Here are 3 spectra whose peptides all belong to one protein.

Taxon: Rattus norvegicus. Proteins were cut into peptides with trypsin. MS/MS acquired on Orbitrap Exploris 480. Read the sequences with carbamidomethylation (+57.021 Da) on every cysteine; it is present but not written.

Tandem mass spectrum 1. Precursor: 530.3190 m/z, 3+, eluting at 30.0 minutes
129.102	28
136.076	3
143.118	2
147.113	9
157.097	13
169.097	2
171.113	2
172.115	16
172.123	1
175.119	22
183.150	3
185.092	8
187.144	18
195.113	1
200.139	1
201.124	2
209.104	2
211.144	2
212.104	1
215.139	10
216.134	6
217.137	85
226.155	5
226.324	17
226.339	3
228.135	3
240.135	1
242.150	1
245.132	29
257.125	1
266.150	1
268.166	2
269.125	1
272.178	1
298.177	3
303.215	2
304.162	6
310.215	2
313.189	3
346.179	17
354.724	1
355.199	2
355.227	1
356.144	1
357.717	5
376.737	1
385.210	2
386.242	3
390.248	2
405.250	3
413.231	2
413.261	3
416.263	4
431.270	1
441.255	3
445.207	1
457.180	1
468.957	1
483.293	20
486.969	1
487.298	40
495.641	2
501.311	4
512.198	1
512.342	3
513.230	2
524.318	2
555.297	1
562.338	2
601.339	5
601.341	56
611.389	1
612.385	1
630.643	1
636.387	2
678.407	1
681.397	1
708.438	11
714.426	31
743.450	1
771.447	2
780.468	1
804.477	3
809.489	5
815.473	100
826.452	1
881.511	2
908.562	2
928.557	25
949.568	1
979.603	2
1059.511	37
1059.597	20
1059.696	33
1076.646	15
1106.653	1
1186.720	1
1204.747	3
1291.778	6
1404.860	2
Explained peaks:
147.113 → y1+
386.242 → y4+
483.293 → y5+
242.150 → y5++
611.389 → y6+
708.438 → y7+
354.724 → y7++
809.489 → y8+
405.250 → y8++
908.562 → y9+
979.603 → y10+
1076.646 → y11+
1204.747 → y12+
1291.778 → y13+
1404.860 → y14+
468.957 → y14+++
501.311 → y15+++
185.092 → b2+
298.177 → b3+
385.210 → b4+
681.397 → b7+
780.468 → b8+
881.511 → b9+
441.255 → b9++
1106.653 → b11+
129.102 → y1-H2O+
200.139 → y2-H2O+
201.124 → y2-NH3+
1186.720 → y12-H2O+
157.097 → a2+
524.318 → precursor-H2O+++
Candidate peptides:
- SPLSKPAVTPKPPAAK, probability 99%
Probable second peptide in the scan: MLTINPSKR (2+), giving y1+ 175.119, b2+ 245.132, y2+ 303.215, b3+ 346.179, y3+ 390.248, y4+ 487.298, y5+ 601.341, y6+ 714.426, y7+ 815.473, y8+ 928.557

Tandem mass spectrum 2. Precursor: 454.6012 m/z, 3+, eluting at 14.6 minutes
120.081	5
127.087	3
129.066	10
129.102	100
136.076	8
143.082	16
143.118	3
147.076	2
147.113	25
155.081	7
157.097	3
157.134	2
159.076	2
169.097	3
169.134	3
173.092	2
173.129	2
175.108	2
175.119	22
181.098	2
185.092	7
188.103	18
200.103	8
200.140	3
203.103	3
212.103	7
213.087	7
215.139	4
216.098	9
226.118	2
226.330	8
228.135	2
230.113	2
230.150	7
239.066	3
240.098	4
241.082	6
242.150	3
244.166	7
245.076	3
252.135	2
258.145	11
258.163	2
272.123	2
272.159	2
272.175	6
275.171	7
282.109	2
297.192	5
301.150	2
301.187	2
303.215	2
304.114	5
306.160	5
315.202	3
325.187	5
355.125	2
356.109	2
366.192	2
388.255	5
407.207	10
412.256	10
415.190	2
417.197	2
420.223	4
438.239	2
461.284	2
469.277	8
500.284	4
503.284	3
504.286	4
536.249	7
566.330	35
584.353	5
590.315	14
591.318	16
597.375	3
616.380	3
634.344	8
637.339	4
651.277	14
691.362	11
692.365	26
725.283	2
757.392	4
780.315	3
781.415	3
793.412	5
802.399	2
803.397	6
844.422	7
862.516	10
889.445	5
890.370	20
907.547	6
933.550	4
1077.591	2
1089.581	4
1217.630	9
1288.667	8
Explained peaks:
147.113 → y1+
315.202 → y3+
412.256 → y4+
469.277 → y5+
566.330 → y6+
862.516 → y9+
933.550 → y10+
200.103 → b2+
301.150 → b3+
500.284 → b5+
129.102 → y1-H2O+
200.140 → y2-H2O+
297.192 → y3-H2O+
Candidate peptides:
- AQTKAPAKPGPPAK, probability 99%
Probable second peptide in the scan: QEDETMR (2+), giving y1+ 175.119, y2+ 306.160, y3+ 407.207, y4+ 536.249, y5+ 651.277, y6+ 780.315

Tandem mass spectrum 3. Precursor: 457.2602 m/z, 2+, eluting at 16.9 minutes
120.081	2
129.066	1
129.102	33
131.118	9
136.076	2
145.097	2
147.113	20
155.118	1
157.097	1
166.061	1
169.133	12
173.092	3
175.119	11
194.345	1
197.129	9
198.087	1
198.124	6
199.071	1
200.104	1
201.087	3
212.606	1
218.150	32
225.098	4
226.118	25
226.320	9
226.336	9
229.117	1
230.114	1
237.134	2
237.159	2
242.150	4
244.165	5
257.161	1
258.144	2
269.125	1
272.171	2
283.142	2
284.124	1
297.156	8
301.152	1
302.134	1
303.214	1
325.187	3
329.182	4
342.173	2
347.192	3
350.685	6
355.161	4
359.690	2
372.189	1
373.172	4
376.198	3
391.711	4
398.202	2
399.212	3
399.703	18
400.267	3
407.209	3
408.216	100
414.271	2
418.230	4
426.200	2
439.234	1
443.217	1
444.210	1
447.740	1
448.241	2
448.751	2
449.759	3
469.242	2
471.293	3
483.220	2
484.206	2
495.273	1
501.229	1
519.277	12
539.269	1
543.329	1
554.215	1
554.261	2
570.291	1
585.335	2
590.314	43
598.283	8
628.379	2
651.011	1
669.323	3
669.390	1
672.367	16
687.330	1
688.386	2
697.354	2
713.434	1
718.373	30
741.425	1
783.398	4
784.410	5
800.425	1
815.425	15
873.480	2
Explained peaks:
147.113 → y1+
218.150 → y2+
414.271 → y4+
471.293 → y5+
585.335 → y6+
672.367 → y7+
800.425 → y8+
242.150 → b2+
329.182 → b3+
129.102 → y1-H2O+
783.398 → y8-NH3+
391.711 → y8-H2O++
426.200 → b4-NH3+
483.220 → b5-NH3+
Candidate peptides:
- LQSNGPVAK, probability 99%
Probable second peptide in the scan: VPQATAEAK (2+), giving b2+ 197.129, b3+ 325.187, y3+ 347.192, y4+ 418.230, y5+ 519.277, y6+ 590.314, b7+ 697.354, y7+ 718.373, y8+ 815.425

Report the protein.
Nucleolar and coiled-body phosphoprotein 1 (Nolc1, P41777).

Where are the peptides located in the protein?
LQSNGPVAK (68-76), AQTKAPAKPGPPAK (201-214), SPLSKPAVTPKPPAAK (395-410).

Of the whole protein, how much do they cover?
Covered residues: 39/704 (6%).